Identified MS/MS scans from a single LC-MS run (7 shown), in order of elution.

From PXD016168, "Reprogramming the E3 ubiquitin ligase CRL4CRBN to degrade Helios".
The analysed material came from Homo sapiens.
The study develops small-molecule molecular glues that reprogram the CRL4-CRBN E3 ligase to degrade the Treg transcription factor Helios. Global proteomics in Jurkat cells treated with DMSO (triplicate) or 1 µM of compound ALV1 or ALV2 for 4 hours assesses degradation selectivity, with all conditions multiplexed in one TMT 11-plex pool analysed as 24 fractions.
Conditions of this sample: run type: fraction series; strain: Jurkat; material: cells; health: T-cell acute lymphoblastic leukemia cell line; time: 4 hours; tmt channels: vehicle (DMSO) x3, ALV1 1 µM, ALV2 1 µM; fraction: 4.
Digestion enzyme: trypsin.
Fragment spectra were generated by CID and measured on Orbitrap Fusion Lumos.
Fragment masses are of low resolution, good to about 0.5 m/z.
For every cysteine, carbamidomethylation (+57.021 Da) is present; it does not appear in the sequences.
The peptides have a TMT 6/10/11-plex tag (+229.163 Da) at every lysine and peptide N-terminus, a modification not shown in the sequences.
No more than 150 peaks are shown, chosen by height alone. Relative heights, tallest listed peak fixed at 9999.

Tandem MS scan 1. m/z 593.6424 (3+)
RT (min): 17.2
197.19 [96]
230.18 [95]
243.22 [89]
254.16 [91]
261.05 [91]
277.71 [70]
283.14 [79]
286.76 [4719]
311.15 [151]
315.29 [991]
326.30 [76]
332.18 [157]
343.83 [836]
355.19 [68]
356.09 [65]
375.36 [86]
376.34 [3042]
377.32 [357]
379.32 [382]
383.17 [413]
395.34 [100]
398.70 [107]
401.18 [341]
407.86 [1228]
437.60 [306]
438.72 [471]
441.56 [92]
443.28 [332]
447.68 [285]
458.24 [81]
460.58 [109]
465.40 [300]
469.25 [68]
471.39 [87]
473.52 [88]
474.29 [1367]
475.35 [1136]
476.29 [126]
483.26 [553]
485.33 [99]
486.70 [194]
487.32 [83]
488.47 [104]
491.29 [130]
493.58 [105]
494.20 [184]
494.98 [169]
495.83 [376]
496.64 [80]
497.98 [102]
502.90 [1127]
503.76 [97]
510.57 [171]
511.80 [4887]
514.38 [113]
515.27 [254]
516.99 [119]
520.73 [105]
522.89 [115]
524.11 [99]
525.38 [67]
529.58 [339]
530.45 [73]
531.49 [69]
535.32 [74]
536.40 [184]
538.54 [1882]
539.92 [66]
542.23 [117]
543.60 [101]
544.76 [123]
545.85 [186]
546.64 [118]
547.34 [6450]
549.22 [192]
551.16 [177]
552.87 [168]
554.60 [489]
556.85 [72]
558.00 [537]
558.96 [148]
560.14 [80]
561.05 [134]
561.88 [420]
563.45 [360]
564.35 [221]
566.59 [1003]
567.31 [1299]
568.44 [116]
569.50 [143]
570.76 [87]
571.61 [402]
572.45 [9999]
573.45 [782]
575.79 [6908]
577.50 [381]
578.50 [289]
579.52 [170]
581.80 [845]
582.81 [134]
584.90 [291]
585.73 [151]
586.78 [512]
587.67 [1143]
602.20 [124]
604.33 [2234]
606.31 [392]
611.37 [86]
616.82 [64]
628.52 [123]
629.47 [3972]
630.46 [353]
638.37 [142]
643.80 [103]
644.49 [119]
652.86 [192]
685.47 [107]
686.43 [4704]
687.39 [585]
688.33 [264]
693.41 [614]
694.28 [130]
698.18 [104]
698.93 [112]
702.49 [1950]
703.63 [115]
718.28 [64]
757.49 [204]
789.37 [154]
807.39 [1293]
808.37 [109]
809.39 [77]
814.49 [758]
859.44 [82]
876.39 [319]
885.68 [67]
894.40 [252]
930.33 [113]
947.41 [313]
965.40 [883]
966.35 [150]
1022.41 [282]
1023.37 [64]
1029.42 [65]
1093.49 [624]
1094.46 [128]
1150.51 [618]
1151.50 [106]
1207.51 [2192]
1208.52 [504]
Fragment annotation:
m/z 286.76: y3^2+
m/z 315.29: y4^2+
m/z 343.83: y5^2+
m/z 376.34: y1
m/z 379.32: y6^2+
m/z 407.86: y7^2+
m/z 443.28: y8^2+
m/z 474.29: b2-17 or b7-18^2+
m/z 475.35: y2
m/z 476.29: y2 isotope
m/z 483.26: b7^2+
m/z 502.90: b8-18^2+
m/z 511.80: b8^2+
m/z 538.54: b9-18^2+
m/z 547.34: b9^2+
m/z 572.45: y3
m/z 573.45: y3 isotope
m/z 575.79: b10^2+
m/z 604.33: b11^2+
m/z 606.31: b3
m/z 629.47: y4
m/z 630.46: y4 isotope
m/z 686.43: y5
m/z 687.39: y5 isotope
m/z 702.49: b13^2+
m/z 757.49: y6
m/z 807.39: b5
m/z 808.37: b5 isotope
m/z 814.49: y7
m/z 876.39: b6-18
m/z 894.40: b6
m/z 947.41: b7-18
m/z 965.40: b7
m/z 966.35: b7 isotope
m/z 1022.41: b8
m/z 1023.37: b8 isotope
m/z 1093.49: b9
m/z 1094.46: b9 isotope
m/z 1150.51: b10
m/z 1151.50: b10 isotope
m/z 1207.51: b11
m/z 1208.52: b11 isotope
Leading candidate: M[Oxidation]NDSNSAGAGGPVK
Confidence in the match: very strong, 99%
Close rivals: none found
Intensity explained: 76%
Taxon: Homo sapiens

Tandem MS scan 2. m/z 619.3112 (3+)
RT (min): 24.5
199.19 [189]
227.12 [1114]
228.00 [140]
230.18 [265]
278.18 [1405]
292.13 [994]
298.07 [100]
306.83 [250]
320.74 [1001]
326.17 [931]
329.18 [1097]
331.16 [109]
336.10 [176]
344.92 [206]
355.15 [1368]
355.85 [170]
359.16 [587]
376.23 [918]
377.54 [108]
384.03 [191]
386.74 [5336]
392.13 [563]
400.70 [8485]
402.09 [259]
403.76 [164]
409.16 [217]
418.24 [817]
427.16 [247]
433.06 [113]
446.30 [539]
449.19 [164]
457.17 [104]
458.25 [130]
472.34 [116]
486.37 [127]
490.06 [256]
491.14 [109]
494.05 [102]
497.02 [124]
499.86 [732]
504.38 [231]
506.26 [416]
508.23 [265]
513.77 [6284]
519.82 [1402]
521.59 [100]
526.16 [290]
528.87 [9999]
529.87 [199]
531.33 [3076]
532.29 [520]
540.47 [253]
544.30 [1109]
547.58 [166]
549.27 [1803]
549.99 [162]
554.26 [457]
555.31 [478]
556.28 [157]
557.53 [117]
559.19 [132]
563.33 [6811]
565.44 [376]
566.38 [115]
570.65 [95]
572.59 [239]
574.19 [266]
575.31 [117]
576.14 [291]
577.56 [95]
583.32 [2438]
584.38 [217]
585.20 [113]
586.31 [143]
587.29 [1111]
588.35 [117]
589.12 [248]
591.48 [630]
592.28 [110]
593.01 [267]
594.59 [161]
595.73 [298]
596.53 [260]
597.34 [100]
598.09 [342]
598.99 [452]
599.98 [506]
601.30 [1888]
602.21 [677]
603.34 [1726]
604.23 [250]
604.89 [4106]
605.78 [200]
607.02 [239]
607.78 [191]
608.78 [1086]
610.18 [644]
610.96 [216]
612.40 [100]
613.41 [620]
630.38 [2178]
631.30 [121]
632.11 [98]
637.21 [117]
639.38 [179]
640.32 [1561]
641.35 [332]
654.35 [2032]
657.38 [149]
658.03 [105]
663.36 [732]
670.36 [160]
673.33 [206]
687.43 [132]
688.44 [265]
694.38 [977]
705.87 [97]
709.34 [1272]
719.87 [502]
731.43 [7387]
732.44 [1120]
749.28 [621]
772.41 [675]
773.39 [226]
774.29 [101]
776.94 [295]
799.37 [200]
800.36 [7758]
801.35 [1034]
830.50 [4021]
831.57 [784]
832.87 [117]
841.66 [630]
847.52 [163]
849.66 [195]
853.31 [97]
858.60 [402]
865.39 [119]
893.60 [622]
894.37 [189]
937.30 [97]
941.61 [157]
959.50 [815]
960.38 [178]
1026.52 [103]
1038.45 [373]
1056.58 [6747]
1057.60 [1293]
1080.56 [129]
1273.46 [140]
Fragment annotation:
m/z 292.13: b3^2+
m/z 320.74: b4^2+
m/z 359.16: b1
m/z 400.70: b5^2+
m/z 418.24: y3
m/z 446.30: b2
m/z 513.77: b7^2+
m/z 519.82: y9-18^2+
m/z 528.87: y9^2+
m/z 531.33: y4
m/z 532.29: y4 isotope
m/z 555.31: a3
m/z 563.33: b8^2+
m/z 583.32: b3
m/z 584.38: b3 isotope
m/z 604.89: b9-18^2+
m/z 608.78: y10^2+
m/z 630.38: y5
m/z 631.30: y5 isotope
m/z 640.32: b4
m/z 641.35: b4 isotope
m/z 654.35: b10-18^2+
m/z 663.36: b10^2+
m/z 719.87: b11^2+
m/z 731.43: y6
m/z 732.44: y6 isotope
m/z 749.28: y13^2+
m/z 772.41: a5
m/z 776.94: b12^2+
m/z 800.36: b5
m/z 801.35: b5 isotope
m/z 830.50: y7
m/z 831.57: y7 isotope
m/z 959.50: y8
m/z 960.38: y8 isotope
m/z 1056.58: y9
m/z 1057.60: y9 isotope
Leading candidate: ESHGCPEVTVINER
Confidence in the match: very strong, 99%
Close rivals: none found
Intensity explained: 67%
Taxon: Homo sapiens

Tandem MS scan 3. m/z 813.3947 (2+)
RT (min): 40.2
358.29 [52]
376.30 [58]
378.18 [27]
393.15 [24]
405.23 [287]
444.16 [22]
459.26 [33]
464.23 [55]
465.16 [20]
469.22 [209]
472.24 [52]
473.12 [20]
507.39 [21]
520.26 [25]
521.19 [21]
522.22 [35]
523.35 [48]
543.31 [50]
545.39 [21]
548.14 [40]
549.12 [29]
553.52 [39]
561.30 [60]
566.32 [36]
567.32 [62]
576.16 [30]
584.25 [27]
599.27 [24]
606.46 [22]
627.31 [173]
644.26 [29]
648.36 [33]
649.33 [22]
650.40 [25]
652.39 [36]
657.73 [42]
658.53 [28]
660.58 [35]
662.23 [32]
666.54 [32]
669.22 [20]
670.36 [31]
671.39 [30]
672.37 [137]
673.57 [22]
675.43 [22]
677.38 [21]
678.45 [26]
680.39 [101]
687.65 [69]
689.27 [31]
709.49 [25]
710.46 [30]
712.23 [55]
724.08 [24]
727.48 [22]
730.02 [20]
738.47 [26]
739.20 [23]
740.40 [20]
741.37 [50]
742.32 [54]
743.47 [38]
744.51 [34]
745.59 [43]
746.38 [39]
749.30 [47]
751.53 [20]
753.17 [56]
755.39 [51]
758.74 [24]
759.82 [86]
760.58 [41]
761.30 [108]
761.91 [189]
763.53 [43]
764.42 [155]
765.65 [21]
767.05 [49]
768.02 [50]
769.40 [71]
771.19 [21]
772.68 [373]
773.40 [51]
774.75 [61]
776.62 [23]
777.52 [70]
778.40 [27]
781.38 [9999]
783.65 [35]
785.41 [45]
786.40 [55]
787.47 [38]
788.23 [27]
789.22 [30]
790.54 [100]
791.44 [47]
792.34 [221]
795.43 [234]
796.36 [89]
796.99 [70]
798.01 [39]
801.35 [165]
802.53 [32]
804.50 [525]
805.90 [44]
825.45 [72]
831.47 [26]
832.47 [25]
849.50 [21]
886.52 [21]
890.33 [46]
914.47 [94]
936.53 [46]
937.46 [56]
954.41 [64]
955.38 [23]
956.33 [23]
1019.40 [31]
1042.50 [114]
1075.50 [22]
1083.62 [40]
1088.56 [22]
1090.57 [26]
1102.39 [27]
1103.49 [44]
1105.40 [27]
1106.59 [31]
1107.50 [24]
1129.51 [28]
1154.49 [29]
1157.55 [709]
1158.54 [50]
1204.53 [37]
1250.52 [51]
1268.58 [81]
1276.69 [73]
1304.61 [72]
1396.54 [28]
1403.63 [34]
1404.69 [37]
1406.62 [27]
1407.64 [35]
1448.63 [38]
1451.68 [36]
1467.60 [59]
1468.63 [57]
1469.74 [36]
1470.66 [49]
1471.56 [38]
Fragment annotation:
m/z 469.22: y3
m/z 804.50: precursor-18^2+
m/z 1157.55: b8
m/z 1158.54: b8 isotope
Leading candidate: QNAEELQDFM[Oxidation]R
Confidence in the match: strong, 90%
Close rivals: none found
Intensity explained: 8%
Taxon: Homo sapiens

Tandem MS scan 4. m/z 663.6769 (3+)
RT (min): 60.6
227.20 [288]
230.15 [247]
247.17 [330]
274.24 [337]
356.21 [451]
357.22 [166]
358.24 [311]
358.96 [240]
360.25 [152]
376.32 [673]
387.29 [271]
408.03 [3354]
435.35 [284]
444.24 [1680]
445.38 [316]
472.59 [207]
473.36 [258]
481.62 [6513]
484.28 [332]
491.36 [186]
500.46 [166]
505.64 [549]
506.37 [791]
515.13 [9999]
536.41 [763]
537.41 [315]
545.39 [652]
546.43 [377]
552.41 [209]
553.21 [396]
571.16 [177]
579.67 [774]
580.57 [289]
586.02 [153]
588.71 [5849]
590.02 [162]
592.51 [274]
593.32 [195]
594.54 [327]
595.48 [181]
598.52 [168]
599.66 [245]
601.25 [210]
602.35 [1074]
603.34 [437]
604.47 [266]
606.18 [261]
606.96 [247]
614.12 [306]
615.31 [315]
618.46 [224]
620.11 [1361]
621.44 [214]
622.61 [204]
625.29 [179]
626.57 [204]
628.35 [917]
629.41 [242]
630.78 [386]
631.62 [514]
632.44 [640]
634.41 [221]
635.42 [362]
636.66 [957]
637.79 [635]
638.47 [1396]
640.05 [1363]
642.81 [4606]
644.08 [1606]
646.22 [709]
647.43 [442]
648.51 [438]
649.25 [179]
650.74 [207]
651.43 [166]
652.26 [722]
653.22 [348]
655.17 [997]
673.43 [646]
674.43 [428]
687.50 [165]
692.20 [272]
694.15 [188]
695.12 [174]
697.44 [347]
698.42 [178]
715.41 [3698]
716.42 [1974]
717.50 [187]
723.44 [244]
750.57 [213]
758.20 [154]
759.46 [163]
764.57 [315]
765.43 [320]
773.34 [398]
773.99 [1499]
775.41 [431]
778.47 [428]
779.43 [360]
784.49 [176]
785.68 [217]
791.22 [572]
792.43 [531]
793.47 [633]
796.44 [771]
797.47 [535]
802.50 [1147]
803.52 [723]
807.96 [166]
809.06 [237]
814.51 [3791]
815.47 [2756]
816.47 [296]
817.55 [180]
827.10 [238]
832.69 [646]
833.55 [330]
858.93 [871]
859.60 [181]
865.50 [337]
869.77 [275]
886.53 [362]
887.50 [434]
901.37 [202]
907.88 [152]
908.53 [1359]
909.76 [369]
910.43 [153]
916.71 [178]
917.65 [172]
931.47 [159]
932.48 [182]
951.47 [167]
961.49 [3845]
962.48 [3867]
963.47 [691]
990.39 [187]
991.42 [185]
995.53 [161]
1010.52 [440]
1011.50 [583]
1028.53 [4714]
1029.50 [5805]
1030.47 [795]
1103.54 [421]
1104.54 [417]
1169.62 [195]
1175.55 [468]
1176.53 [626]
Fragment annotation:
m/z 274.24: y2
m/z 387.29: y3
m/z 444.24: y4
m/z 473.36: b2
m/z 515.13: y9^2+
m/z 545.39: y5
m/z 588.71: y10^2+
m/z 602.35: b3
m/z 603.34: b3 isotope
m/z 673.43: y6
m/z 697.44: b4-18
m/z 698.42: b4-18 isotope
m/z 715.41: b4
m/z 716.42: b4 isotope
m/z 796.44: b5-18
m/z 802.50: y7
m/z 803.52: y7 isotope
m/z 814.51: b5
m/z 961.49: b6
m/z 1028.53: y9
m/z 1175.55: y10
Leading candidate: NEEIVM[Oxidation]PEEQTGLVR
Confidence in the match: very strong, 99%
Close rivals: none found
Intensity explained: 36%
Taxon: Homo sapiens

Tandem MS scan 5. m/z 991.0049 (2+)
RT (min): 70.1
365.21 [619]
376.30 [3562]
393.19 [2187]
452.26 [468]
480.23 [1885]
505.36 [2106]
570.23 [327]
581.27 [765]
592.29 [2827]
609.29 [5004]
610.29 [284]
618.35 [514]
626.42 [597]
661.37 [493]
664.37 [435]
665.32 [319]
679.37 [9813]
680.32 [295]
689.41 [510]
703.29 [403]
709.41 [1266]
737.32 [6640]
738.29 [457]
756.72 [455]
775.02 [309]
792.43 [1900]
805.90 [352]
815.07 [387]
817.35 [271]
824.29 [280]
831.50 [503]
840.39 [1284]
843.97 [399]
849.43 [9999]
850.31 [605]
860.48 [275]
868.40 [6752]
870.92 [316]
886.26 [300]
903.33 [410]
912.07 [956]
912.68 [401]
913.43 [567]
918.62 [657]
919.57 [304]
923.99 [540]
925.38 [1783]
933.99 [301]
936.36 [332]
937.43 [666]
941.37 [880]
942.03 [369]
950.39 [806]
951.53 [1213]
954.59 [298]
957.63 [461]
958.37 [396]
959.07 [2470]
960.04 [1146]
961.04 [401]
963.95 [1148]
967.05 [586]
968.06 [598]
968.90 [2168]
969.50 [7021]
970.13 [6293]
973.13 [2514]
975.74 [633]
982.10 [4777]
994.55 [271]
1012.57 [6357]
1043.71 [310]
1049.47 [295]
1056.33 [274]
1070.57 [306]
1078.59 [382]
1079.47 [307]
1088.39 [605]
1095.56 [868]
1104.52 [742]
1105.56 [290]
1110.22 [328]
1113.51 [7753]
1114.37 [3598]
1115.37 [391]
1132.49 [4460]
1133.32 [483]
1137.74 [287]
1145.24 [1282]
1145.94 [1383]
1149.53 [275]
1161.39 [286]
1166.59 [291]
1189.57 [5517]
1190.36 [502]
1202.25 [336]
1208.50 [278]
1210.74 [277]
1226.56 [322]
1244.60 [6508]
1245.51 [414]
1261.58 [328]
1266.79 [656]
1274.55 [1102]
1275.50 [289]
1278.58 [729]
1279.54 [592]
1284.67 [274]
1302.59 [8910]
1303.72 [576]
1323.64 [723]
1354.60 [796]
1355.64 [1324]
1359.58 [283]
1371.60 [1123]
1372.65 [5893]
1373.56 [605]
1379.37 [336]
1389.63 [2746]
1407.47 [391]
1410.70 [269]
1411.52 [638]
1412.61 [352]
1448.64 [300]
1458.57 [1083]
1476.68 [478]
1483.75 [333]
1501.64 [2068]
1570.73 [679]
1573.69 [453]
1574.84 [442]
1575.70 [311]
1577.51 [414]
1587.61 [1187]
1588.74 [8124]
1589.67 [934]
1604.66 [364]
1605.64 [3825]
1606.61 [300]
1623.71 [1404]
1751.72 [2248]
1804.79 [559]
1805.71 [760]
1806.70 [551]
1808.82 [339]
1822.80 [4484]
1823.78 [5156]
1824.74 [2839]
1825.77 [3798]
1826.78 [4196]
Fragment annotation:
m/z 365.21: a1
m/z 376.30: y1
m/z 393.19: b1
m/z 452.26: a2
m/z 480.23: b2
m/z 505.36: y2
m/z 581.27: a3
m/z 592.29: y3
m/z 609.29: b3
m/z 610.29: b3 isotope
m/z 661.37: y4-18
m/z 679.37: y4
m/z 680.32: y4 isotope
m/z 709.41: a4
m/z 737.32: b4
m/z 738.29: b4 isotope
m/z 792.43: y5
m/z 831.50: y6-18
m/z 840.39: a5
m/z 849.43: y6
m/z 868.40: b5
m/z 951.53: b6-18
m/z 969.50: b6
m/z 982.10: precursor-18^2+
m/z 994.55: y7-18
m/z 1012.57: y7
m/z 1095.56: y8-18
m/z 1104.52: a7
m/z 1113.51: y8
m/z 1114.37: y8 isotope
m/z 1132.49: b7
m/z 1133.32: b7 isotope
m/z 1189.57: b8
m/z 1226.56: y9-18
m/z 1244.60: y9
m/z 1245.51: y9 isotope
m/z 1274.55: a9
m/z 1284.67: b9-18
m/z 1302.59: b9
m/z 1303.72: b9 isotope
m/z 1354.60: y10-18
m/z 1355.64: y10-17
m/z 1371.60: b10-18
m/z 1372.65: y10
m/z 1373.56: y10 isotope
m/z 1389.63: b10
m/z 1448.64: a11
m/z 1458.57: b11-18
m/z 1476.68: b11
m/z 1483.75: y11-18
m/z 1501.64: y11
m/z 1570.73: y12-18
m/z 1587.61: b12-18
m/z 1588.74: y12
m/z 1589.67: y12 isotope
m/z 1605.64: b12
m/z 1606.61: b12 isotope
Leading candidate: YSEQMTYGISSEK
Confidence in the match: very strong, 99%
Close rivals: none found
Intensity explained: 66%
Taxon: Homo sapiens

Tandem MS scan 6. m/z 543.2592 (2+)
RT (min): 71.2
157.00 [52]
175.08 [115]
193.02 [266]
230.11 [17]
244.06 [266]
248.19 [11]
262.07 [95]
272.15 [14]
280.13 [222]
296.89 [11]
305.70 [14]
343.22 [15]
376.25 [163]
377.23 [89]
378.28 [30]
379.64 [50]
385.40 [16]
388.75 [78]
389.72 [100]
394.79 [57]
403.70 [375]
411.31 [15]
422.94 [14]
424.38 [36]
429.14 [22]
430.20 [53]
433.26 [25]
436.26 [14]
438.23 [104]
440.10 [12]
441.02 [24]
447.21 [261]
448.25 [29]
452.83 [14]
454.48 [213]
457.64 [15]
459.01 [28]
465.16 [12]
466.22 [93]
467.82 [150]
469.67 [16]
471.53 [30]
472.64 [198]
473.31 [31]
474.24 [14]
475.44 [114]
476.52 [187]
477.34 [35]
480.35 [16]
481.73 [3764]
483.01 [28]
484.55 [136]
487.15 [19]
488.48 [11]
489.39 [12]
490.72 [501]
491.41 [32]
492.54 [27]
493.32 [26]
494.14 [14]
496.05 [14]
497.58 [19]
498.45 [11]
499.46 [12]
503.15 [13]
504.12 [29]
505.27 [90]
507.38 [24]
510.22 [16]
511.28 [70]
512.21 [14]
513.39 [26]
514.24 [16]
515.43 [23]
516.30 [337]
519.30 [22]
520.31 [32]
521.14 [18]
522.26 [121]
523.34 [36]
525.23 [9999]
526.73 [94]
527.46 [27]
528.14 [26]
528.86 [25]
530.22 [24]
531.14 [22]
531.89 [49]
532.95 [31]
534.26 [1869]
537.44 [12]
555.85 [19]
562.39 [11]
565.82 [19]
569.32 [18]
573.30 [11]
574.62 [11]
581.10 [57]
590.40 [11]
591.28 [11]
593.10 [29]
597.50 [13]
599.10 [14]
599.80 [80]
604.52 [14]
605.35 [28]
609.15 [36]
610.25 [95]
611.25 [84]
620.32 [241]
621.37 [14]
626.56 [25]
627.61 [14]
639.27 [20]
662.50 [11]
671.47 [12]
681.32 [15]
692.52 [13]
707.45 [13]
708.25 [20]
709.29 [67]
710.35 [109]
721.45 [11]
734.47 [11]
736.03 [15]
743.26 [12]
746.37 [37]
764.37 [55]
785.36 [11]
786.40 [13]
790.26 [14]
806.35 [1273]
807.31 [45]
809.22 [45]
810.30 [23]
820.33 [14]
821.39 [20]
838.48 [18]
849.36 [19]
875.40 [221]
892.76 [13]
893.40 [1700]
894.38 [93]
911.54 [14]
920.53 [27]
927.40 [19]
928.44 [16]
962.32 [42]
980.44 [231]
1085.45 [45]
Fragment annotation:
m/z 193.02: y2
m/z 280.13: y3
m/z 534.26: precursor-18^2+
m/z 620.32: b3
m/z 621.37: b3 isotope
m/z 806.35: b4
m/z 807.31: b4 isotope
m/z 875.40: b5-18
m/z 893.40: b5
m/z 894.38: b5 isotope
m/z 980.44: b6
Leading candidate: FQDWSSS
Confidence in the match: very strong, 99%
Close rivals: none found
Intensity explained: 23%
Taxon: Homo sapiens

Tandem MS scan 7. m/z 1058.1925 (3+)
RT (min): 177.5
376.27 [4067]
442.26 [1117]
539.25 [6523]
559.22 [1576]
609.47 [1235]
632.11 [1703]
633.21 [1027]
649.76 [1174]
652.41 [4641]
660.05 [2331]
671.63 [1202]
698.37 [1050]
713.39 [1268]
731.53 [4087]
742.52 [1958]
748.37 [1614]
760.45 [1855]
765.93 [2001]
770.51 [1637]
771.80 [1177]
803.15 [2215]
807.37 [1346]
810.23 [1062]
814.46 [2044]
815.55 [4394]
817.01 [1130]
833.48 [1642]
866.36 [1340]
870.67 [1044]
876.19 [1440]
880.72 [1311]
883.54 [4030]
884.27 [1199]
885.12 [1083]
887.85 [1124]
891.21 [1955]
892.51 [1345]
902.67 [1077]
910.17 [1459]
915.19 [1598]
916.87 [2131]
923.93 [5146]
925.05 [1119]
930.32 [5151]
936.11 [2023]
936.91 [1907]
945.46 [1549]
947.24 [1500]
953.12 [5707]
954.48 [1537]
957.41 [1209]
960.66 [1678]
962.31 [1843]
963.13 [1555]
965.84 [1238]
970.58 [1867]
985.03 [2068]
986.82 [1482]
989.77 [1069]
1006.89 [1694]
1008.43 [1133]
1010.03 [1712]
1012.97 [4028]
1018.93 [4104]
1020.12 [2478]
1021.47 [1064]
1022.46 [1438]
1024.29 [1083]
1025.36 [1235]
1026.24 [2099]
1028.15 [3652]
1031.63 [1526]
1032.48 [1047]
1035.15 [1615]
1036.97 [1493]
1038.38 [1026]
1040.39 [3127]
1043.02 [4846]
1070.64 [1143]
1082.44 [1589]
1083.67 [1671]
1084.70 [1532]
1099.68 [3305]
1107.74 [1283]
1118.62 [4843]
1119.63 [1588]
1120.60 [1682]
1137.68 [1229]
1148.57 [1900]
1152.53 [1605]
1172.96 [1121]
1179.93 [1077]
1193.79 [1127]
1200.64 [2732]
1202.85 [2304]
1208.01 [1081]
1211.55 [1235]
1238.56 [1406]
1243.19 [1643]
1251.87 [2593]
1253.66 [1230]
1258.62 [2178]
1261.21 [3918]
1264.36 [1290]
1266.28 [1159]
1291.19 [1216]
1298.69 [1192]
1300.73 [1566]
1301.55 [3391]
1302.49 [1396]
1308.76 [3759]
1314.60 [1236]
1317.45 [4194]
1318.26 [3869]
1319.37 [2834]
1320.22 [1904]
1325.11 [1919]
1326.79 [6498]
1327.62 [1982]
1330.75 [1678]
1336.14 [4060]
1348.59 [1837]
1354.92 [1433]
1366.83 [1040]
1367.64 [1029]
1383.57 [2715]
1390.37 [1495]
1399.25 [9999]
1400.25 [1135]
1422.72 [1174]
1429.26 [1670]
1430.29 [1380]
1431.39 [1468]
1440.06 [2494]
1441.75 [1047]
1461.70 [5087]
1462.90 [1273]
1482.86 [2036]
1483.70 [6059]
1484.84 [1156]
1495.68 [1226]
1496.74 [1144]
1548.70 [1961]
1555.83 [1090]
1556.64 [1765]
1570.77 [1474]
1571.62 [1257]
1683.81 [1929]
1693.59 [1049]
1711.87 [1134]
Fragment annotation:
m/z 376.27: y1
m/z 442.26: b2
m/z 539.25: y2
m/z 652.41: y3
m/z 713.39: b5
m/z 731.53: b12^2+
m/z 770.51: b6
m/z 815.55: y4
m/z 883.54: b7
m/z 930.32: y5 or y13^2+
m/z 970.58: b8
m/z 1018.93: b17-18^2+
m/z 1028.15: b17^2+
m/z 1031.63: y6
m/z 1032.48: y6 isotope
m/z 1099.68: b9
m/z 1118.62: y7
m/z 1119.63: y7 isotope
m/z 1200.64: b10
m/z 1261.21: b21^2+
m/z 1266.28: y20^2+
m/z 1308.76: b22-18^2+
m/z 1314.60: b11
m/z 1317.45: b22^2+
m/z 1330.75: y21^2+ or y9-18
m/z 1348.59: y9
m/z 1399.25: b23^2+
m/z 1422.72: y23^2+
m/z 1461.70: b12
m/z 1495.68: y10
m/z 1496.74: y10 isotope
m/z 1548.70: b13
m/z 1711.87: y12
Leading candidate: VLAEAGLSETNFSEM[Oxidation]TESTDYLYK
Confidence in the match: very strong, 99%
Close rivals: none found
Intensity explained: 33%
Taxon: Homo sapiens